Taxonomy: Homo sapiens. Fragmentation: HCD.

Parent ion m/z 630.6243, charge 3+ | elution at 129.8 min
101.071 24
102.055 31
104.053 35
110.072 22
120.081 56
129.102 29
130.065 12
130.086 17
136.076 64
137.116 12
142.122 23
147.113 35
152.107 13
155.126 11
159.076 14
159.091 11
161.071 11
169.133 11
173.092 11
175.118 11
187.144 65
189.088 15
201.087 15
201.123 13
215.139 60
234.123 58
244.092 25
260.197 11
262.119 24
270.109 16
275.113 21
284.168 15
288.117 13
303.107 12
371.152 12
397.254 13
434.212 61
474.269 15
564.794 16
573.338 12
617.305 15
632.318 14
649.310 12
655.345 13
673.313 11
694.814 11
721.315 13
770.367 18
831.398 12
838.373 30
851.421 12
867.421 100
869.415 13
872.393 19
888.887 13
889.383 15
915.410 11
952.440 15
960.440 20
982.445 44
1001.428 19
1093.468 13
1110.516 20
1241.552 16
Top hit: LTGTEFMQDPDEEHLK, probability 0.99
Molecular formula: C81H124N20O30S; Precursor error: -0.1 ppm; Explained intensity: 61%; Protein match: PDZ and LIM domain protein 7 (PDLIM7, Q9NR12); Protein positions: 173-188; Precursor neutral mass: 1888.851 Da
Ions assigned: 101.071 imm(Q); 102.055 imm(E); 104.053 imm(M); 110.072 imm(H); 120.081 imm(F); 129.102 y1-H2O+; 130.086 y1-NH3+; 147.113 y1+; 159.076 internal TG; 187.144 a2+; 215.139 b2+; 244.092 internal QD; 260.197 y2+; 270.109 internal GTE-H2O; 288.117 internal GTE; 397.254 y3+; 434.212 y7++; 649.310 b6+; 655.345 y5+; 694.814 y11++; 721.315 internal PDEEHL; 770.367 y6+; 838.373 y14++; 867.421 y7+; 872.393 b15++; 888.887 y15++; 889.383 y15++ iso1; 982.445 y8+; 1093.468 y9-NH3+; 1110.516 y9+; 1241.552 y10+